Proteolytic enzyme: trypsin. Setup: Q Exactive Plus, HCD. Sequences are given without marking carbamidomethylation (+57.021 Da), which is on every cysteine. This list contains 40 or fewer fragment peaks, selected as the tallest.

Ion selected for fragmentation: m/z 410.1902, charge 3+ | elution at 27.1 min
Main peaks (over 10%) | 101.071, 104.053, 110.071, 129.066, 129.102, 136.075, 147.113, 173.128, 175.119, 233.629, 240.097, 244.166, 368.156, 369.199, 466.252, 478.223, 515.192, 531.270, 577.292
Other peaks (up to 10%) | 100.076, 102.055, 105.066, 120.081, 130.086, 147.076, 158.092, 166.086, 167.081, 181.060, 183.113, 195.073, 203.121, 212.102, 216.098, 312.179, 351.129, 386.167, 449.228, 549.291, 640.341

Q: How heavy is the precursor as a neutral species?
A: Applying (m/z − 1.00728) × 3 yields 1227.549 Da.

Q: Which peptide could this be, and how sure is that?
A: EQQM(ox)VMPGHR
How sure: probable
Alternative assignments: EQQMVM(ox)PGHR (unlikely)

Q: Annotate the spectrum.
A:
m/z 101.071: immonium Q
m/z 102.055: a1
m/z 104.053: immonium M
m/z 110.071: immonium H
m/z 158.092: y1-NH3
m/z 175.119: y1
m/z 233.629: y4++
m/z 240.097: b2-H2O
m/z 312.179: y2
m/z 368.156: b3-H2O
m/z 369.199: y3
m/z 386.167: b3
m/z 449.228: y4-NH3
m/z 466.252: y4
m/z 515.192: b4-H2O

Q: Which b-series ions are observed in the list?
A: b3.

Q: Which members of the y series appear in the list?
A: y1, y2, y3 and y4.